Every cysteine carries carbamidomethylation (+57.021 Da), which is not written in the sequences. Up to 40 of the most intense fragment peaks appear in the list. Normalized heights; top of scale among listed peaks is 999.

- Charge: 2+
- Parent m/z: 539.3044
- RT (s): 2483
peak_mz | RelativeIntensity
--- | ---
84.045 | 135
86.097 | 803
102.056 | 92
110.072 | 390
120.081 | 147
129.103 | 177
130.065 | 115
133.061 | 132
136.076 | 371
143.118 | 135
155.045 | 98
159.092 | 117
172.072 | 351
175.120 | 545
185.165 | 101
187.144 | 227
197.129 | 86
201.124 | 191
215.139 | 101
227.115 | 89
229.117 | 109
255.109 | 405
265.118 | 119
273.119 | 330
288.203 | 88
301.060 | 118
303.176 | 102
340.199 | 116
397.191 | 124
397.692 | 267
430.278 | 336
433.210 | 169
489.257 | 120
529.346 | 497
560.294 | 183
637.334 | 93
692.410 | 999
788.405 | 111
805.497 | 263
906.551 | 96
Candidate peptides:
* GNTLYVAALR (secure, 99%)
Chemical formula: C48H80N14O14 | Intensity explained: 62% | Backbone bonds with an ion: 7 of 9 | Precursor neutral mass: 1076.594 Da | Stretches of unproven order: G1-N2
Assignments: y6 at 692.41, imm L/I at 86.10, y1 at 175.12, y5 at 529.35, b3-18 at 255.11, imm Y at 136.08, b2 at 172.07, y4 at 430.28, b3 at 273.12, y7 at 805.50, int. TL-28 at 187.14, int. TL at 215.14, b2-17 at 155.05, y8 at 906.55, y2 at 288.20, int. TL-18 at 197.13

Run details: Organism(s): Frankia alni ACN14a. Recorded for this sample: strain: ACN14a. The peptides result from digestion with trypsin. Acquired on Q Exactive.